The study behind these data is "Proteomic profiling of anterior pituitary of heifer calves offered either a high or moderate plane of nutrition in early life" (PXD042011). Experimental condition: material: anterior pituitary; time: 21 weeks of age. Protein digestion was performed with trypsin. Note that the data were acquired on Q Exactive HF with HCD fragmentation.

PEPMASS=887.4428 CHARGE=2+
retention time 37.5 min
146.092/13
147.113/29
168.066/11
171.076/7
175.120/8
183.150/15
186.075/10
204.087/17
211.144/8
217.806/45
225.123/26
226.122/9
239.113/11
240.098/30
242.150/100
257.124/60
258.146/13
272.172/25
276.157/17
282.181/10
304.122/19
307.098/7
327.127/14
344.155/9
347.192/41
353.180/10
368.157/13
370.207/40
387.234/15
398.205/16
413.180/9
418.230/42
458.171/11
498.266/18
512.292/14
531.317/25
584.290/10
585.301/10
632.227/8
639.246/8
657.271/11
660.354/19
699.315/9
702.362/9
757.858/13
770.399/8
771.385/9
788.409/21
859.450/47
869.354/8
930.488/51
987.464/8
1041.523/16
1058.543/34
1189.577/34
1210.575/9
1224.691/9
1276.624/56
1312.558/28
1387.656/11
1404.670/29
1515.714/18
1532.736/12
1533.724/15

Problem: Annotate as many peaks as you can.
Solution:
y1 +K	147.113
y2 +E	276.157
y3 +A	347.192
y4 +A	418.230
y5 +L	531.317
y6 +E	660.354
y7 +Q	788.409
y8 +A	859.450
y9 +A	930.488
y10 +Q	1058.543
y11 +M	1189.577
y12 +S	1276.624
y13 +Q	1404.670
y14 +Q	1532.736
b2 +LQ	242.150
b3 +Q	370.207
b4 +Q	498.266
b5 +S	585.301
y2-H2O	258.146
y7-H2O	770.399
y7-NH3	771.385
y10-NH3	1041.523
y13-NH3	1387.656
y14-NH3	1515.714
y14-H2O(2+)	757.858
b2-NH3	225.123
b3-NH3	353.180
b6-NH3	699.315
int(QQ)	257.124
int(QQS)	344.155

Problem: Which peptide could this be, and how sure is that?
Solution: LQQQSMQAAQELAAEK - 99%

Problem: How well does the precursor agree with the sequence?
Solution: Against the calculated m/z of 887.4436, the error is -0.9 ppm.

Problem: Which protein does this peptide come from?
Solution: Early endosome antigen 1 (EEA1, A0AAA9T7M1), residues 1051 to 1066.